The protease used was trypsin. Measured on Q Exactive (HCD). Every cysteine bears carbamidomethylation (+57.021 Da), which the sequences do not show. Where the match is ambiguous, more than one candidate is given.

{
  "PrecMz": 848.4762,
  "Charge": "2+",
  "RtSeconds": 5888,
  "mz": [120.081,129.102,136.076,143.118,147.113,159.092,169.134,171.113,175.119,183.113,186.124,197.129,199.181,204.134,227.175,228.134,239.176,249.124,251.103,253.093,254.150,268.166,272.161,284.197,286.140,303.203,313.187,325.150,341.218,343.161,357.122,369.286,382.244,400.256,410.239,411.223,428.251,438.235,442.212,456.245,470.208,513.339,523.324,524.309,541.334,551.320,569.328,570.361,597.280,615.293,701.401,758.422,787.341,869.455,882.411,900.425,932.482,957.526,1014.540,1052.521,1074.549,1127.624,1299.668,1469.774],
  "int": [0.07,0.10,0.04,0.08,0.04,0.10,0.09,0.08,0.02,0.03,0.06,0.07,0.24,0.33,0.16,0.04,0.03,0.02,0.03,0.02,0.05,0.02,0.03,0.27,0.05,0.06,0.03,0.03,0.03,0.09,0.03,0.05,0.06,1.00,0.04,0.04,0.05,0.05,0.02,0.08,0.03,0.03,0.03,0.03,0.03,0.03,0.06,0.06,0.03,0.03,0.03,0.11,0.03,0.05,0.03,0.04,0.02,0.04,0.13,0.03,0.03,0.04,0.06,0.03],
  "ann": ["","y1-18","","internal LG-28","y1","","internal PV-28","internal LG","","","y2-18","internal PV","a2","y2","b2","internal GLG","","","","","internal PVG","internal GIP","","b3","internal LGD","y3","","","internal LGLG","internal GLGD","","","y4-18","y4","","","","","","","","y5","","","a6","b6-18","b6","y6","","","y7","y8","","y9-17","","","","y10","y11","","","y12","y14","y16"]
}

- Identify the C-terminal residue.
  Residue: lysine (K).

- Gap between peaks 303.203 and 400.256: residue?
  The two peaks differ by 97.053; this matches proline (P), residue mass 97.053.

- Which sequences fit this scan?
  ILGLGDLGAQGMGIPVGK (high, 99%)

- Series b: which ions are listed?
  b2, b3 and b6.

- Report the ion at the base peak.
  The identity of the m/z 400.256 peak is y4: the last 4 residues (PVGK), charge 1+.

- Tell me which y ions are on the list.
  y1, y2, y3, y4, y5, y6, y7, y8, y10, y11, y12, y14 and y16.